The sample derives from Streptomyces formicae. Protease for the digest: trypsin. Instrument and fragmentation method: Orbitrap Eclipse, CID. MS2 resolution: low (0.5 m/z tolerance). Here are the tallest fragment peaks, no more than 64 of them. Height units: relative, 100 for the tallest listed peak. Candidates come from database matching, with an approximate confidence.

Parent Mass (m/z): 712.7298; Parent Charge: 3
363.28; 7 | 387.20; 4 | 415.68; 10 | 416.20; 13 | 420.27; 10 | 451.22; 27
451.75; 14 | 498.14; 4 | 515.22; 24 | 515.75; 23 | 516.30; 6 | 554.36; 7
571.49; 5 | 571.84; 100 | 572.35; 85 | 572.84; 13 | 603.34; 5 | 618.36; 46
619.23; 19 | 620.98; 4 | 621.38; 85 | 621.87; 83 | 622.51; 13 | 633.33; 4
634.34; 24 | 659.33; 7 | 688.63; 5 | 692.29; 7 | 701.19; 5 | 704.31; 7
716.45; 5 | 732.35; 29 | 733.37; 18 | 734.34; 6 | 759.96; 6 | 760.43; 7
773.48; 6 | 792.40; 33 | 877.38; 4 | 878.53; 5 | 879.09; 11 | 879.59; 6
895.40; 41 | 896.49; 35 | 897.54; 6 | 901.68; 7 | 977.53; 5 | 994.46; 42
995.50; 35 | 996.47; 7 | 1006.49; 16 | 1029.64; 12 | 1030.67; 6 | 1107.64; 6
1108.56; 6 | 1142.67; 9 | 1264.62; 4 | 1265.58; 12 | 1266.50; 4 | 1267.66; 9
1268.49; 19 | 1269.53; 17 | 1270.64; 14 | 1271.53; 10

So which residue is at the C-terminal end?
Arginine, R.

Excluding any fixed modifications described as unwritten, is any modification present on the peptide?
Yes. Reportable: a TMTpro tag on the N-terminus.

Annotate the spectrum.
| m/z | ion |
|---|---|
| 363.28 | y3 +TSR |
| 732.35 | y7 |
| 895.40 | y8 +Y |
| 994.46 | y9 +V |
| 1107.64 | y10 +I |
| 554.36 | y10++ |
| 603.34 | b3 +(tmtpro)-QLG |
| 716.45 | b4 +L |
| 773.48 | b5 +G |
| 901.68 | b7 +GA |
| 451.22 | b7++ |
| 1029.64 | b8 +Q |
| 1142.67 | b9 +I |
| 571.84 | b9++ |
| 621.38 | b10++ +V |
| 759.96 | b12++ +YN |
| 416.20 | y4-H2O |
| 877.38 | y8-H2O |
| 618.36 | y6 or y11++ |
| 733.37 | y7 iso1 |
| 1030.67 | b8 iso1 |

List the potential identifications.
1. (tmtpro)-QLGLGGAQIVYNPSATSR: 0.99

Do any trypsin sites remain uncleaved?
No missed cleavages.

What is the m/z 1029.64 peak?
Assignment for m/z 1029.64: b8, i.e. the first 8 residues (QLGLGGAQ), charge 1+.